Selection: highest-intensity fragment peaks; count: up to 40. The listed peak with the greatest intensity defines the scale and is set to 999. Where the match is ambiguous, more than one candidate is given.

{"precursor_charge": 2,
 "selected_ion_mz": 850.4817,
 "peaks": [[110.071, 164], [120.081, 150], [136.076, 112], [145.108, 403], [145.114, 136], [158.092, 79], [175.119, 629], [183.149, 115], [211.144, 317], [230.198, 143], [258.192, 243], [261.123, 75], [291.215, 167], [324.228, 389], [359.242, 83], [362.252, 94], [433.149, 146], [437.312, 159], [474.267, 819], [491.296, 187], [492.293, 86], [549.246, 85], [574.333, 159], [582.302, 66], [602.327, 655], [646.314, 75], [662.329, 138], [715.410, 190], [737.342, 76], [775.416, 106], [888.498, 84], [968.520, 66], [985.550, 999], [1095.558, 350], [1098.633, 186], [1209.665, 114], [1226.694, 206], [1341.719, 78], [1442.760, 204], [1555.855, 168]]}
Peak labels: 175.119 y1 +R | 549.246 y4 +VC[+57.0215]D | 662.329 y5 +I | 775.416 y6 +I | 888.498 y7 +L | 985.550 y8 +P | 1098.633 y9 +L | 1226.694 y10 +Q | 1341.719 y11 +D | 1442.760 y12 +T | 258.192 b1 +[+144.1021]-L | 359.242 b2 +T | 474.267 b3 +D | 602.327 b4 +Q | 715.410 b5 +L | 158.092 y1-NH3 | 433.149 y3-NH3 | 968.520 y8-NH3 | 1209.665 y10-NH3 | 230.198 a1 | 574.333 a4 | 183.149 internal-LP-CO | 211.144 internal-LP | 324.228 internal-LPL | 437.312 internal-LPLI | 145.108 cleaved tag
Best hit: [+144.1021]-LTDQLPLIIVC[+57.0215]DR (prob. 99%)
Formula: C72[13C]3H130N19[15N]O22S

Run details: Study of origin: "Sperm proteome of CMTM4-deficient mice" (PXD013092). Derived from Mus musculus. Recorded for this sample: material: sperm; itraq mix: Cmtm4 knockout and wild type. Protein cleavage by trypsin. The mass spectrometer used for acquisition was Q Exactive.